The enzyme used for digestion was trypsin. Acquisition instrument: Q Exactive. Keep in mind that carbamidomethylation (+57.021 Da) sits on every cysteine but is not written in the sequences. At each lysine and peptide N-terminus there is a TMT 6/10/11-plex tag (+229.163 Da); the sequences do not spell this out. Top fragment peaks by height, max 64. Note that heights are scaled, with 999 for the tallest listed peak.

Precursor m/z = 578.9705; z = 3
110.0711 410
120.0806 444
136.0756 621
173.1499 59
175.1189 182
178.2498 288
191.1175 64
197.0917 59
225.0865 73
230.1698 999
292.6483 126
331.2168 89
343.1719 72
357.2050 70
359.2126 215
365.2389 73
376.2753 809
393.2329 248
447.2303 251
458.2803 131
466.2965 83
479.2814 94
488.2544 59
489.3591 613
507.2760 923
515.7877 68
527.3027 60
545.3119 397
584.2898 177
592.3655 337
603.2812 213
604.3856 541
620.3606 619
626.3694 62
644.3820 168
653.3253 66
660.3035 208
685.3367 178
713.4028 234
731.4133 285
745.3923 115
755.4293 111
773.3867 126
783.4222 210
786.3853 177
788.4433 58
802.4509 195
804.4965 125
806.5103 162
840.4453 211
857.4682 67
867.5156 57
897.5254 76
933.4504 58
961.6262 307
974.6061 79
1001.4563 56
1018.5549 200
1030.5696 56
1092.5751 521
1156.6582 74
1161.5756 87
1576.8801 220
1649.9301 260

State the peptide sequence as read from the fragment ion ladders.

Charge 3+ and m/z 578.9705 put the neutral mass of the precursor at 1733.890 Da.

y ladder from the C-terminus, baseline water + proton = 19.018:
y1 175.1189: +156.1011 = R
y 447.2303: +272.1114 = a stretch that the mass alone does not identify
y 584.2898: +137.0595 = H
y 685.3367: +101.0469 = T
y 786.3853: +101.0486 = T
y 933.4504: +147.0651 = F
Taking the last y ion from MH+ leaves 801.45 = a stretch that the mass alone does not identify

We read the b series from the N-terminus, starting from a proton (1.007):
b1 359.2126: +358.2053 = E with the terminal +229.16
b2 458.2803: +99.0677 = V
b3 545.3119: +87.0316 = S
b4 644.3820: +99.0701 = V
b5 731.4133: +87.0313 = S
b6 802.4509: +71.0376 = A

The steps fix EVSVSAFTTH{272.1114}R, where a mass stands for residues that they leave open.

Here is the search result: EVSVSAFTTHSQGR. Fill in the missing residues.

The gap of 272.1114 is SQG, calculated 272.112.
Calculated mass 1733.890 Da; observed 1733.890 Da.

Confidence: high
Peak annotations: 230.17 (cleaved tag), 120.08 (Imm-F), 110.07 (Imm-H), 545.31 (b3+), 731.41 (b5+), 447.23 (y4+), 713.40 (b5-H2O+), 359.21 (b1+), 802.45 (b6+), 175.12 (y1+), 685.34 (y6+), 786.39 (y7+), 584.29 (y5+), 644.38 (b4+), 458.28 (b2+), 292.65 (y5++), 331.22 (a1+), 343.17 (y6++), 626.37 (b4-H2O+), 527.30 (b3-H2O+), 933.45 (y8+)